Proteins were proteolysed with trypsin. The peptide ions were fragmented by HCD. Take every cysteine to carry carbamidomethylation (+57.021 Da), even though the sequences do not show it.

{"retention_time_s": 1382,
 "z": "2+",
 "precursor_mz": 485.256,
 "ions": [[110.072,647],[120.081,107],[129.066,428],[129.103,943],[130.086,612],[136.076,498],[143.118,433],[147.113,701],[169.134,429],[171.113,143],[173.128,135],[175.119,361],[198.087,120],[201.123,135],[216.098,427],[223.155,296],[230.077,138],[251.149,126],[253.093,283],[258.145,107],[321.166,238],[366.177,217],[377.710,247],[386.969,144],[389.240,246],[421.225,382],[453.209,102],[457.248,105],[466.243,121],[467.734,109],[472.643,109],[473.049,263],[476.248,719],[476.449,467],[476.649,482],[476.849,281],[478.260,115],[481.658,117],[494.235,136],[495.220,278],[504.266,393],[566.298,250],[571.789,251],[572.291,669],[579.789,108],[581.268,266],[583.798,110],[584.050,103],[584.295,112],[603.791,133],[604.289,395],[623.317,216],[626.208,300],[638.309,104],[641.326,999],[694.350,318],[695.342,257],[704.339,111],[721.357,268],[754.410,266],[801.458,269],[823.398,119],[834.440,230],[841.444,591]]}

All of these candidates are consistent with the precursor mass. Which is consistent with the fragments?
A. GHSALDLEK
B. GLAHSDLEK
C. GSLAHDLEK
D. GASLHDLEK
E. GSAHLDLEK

It is D, GASLHDLEK.

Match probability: 99%
Fragment ions:
* 110.072 = immonium H
* 129.066 = b2
* 129.103 = y1-H2O
* 130.086 = y1-NH3
* 147.113 = y1
* 173.128 = SL-CO internal
* 198.087 = b3-H2O
* 201.123 = SL internal
* 216.098 = b3
* 223.155 = LH-CO internal
* 251.149 = LH internal
* 253.093 = HD internal
* 258.145 = y2-H2O
* 321.166 = y5(2+)
* 366.177 = LHD internal
* 377.710 = y6(2+)
* 389.240 = y3
* 421.225 = y7(2+)
* 453.209 = SLHD internal
* 466.243 = b5
* 476.248 = parent-H2O(2+)
* 495.220 = HDLE internal
* 504.266 = y4
* 581.268 = b6
* 623.317 = y5-H2O
* 641.326 = y5
* 694.350 = b7
* 754.410 = y6
* 823.398 = b8
* 841.444 = y7